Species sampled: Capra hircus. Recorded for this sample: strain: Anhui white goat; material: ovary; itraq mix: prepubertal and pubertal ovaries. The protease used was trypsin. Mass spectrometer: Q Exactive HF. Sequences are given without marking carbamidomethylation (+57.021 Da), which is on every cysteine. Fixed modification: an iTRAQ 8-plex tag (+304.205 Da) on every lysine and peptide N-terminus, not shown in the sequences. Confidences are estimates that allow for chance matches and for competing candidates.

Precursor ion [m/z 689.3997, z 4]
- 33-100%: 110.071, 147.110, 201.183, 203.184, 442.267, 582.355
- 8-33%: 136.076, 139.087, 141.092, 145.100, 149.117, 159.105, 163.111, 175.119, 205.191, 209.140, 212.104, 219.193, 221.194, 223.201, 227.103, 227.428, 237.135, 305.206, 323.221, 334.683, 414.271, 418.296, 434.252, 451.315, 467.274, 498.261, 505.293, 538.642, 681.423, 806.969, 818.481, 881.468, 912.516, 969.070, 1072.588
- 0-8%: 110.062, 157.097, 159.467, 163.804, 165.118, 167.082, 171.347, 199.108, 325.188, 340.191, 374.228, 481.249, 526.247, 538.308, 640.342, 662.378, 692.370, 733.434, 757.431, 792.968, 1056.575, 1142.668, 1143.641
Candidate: HPELADKNVPNLHVMK 99%
Molecular formula: C102[13C]21H204N33[15N]3O32S
Calculated monoisotopic mass: 2753.5779 Da
Intensity explained: 40%
Precursor neutral mass: 2753.570 Da
Ion assignments: y1 (451.315), y2 (582.355), y3 (681.423), y4 (818.481), y7 (1142.668), b1 (442.267), b3++ (334.683), b7+++ (467.274), b8++ (757.431), b8+++ (505.293), b9++ (806.969), b9+++ (538.308), b11++ (912.516), b12++ (969.070), b15-H2O++ (1143.641), a1 (414.271), internal PNL (325.188), internal PELAD (526.247), internal DKN (662.378), imm. H (110.071), b9+++ 13C (538.642)